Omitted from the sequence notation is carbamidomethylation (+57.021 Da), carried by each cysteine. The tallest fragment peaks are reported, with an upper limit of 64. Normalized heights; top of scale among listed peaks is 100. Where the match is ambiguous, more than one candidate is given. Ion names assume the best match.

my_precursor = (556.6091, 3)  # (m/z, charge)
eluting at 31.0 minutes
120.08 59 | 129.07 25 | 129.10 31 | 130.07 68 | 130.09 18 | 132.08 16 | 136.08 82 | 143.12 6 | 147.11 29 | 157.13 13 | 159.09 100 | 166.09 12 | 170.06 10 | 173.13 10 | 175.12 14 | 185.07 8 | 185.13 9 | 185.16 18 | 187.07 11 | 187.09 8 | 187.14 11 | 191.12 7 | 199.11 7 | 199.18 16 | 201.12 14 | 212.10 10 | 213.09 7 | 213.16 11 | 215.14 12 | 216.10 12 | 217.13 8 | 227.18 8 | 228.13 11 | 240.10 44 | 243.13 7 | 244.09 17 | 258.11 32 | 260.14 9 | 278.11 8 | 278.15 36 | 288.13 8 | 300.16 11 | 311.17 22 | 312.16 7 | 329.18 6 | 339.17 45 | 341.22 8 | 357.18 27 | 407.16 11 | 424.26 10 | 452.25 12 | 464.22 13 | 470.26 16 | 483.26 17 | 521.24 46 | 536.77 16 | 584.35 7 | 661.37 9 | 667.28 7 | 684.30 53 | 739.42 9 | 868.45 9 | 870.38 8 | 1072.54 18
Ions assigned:
| m/z | ion |
|---|---|
| 147.11 | y1+ +K |
| 278.15 | y2+ +M |
| 464.22 | y4+ +GE |
| 521.24 | y5+ +G |
| 684.30 | y6+ +Y |
| 870.38 | y7+ +W |
| 258.11 | b2+ +EQ |
| 357.18 | b3+ +V |
| 470.26 | b4+ +I |
| 129.10 | y1-H2O+ |
| 130.09 | y1-NH3+ |
| 260.14 | y2-H2O+ |
| 667.28 | y6-NH3+ |
| 240.10 | b2-H2O+ |
| 339.17 | b3-H2O+ |
| 452.25 | b4-H2O+ |
| 329.18 | a3+ |
| 185.16 | int. VI-CO |
| 187.07 | int. GE |
| 199.18 | int. II-CO |
| 213.16 | int. VI |
| 216.10 | int. NT |
| 227.18 | int. II |
| 228.13 | int. QV |
| 244.09 | int. GGE |
| 278.11 | int. YGG |
| 288.13 | int. TW |
| 341.22 | int. QVI |
| 407.16 | int. YGGE |
| 136.08 | Imm-Y |
| 159.09 | Imm-W |
Best candidate: EQVIINTWYGGEMK
Match probability: 0.70
Not ruled out: EQVILNTWYGGEMK (confidence 0.30)
Measured neutral mass: 1666.805 Da

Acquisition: Digestion of the proteins employed trypsin. The peptide ions were fragmented by HCD; the mass spectrometer was Q Exactive.